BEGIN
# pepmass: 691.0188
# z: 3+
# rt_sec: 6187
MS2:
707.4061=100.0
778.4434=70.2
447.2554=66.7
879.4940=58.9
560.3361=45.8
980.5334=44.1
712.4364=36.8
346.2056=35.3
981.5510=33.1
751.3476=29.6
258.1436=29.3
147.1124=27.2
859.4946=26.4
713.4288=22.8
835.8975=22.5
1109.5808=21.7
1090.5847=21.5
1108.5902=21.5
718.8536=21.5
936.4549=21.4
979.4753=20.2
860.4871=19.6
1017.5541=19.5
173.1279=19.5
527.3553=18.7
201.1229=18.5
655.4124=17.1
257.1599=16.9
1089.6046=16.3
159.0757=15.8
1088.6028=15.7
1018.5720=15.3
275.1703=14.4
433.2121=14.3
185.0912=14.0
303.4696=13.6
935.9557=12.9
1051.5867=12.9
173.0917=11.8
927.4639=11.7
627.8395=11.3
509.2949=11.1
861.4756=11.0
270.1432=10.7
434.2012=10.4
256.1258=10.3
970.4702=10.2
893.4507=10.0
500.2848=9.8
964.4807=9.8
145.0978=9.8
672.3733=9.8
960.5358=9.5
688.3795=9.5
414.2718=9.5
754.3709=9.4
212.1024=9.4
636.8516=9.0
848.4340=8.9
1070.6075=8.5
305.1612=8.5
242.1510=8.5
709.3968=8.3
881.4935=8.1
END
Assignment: ISSLYAPVSVDNVALQTGAK, carrying a calcium ion in place of two protons (+37.947 Da) at an undetermined site
Probability: 0.40
Identified fragments: {"147.1124": "y1", "173.1279": "a2", "201.1229": "b2", "257.1599": "y3-H2O", "258.1436": "y3-NH3", "270.1432": "b3-H2O", "275.1703": "y3", "718.8536": "y14++", "754.3709": "y15++", "835.8975": "y16++", "935.9557": "y18++", "936.4549": "y18++ iso1", "970.4702": "y19-H2O++", "979.4753": "y19++", "1017.5541": "b10"}

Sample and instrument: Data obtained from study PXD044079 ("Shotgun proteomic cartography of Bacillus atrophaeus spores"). Species of origin: Bacillus atrophaeus ATCC 9372. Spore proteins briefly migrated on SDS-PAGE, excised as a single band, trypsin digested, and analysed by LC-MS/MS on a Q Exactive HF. Sample conditions: strain: ATCC 9372; material: spores; extract: SDS-PAGE single band, trypsin digest. The digesting enzyme was trypsin. Measured on Q Exactive HF.